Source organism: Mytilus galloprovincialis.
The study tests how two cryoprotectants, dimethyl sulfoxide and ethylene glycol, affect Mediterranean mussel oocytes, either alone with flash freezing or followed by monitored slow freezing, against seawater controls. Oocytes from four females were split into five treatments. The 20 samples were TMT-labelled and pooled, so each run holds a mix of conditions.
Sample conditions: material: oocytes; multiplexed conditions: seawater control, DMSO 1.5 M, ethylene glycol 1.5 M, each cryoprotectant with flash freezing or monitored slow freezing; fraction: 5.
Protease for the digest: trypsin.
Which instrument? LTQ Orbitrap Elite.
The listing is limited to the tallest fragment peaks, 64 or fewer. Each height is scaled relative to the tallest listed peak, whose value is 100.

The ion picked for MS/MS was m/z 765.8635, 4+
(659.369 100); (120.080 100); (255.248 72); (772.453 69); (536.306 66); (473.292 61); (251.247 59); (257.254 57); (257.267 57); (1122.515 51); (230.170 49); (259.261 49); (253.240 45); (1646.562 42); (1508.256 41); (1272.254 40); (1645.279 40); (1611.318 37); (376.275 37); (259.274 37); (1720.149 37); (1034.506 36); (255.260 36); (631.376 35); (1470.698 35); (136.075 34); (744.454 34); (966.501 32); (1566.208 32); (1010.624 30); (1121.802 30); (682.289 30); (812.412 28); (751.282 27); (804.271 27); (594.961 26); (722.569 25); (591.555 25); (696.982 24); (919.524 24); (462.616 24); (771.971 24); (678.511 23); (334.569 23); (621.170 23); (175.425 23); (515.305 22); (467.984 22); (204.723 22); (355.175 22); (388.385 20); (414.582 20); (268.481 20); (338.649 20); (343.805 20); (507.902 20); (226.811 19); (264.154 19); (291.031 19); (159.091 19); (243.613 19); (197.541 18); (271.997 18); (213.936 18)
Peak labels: 376.275 y_1 +K[TMT6plex]; 536.306 y_2 +C[Carbamidomethyl]; 812.412 y_4 +FE; 473.292 b_3 +[TMT6plex]-SGV; 659.369 b_4 +W; 772.453 b_5 +L; 919.524 b_6 +F; 631.376 a_4; 120.080 Imm-F; 159.091 Imm-W; 230.170 tag ion
Putative peptide: [TMT6plex]-SGVWLFPC[Carbamidomethyl]NQGQC[Carbamidomethyl]DVAAEFEC[Carbamidomethyl]K[TMT6plex]
ID confidence: very likely, 90%
Formula: C128[13C]8H204N32[15N]2O40S3
Bond coverage: 7 of 21
Protein match: Farnesoic acid O-methyl transferase domain-containing protein (MGAL_10B025937, A0A8B6BT39)
Position in protein: 168-189
Neutral mass: 3059.425 Da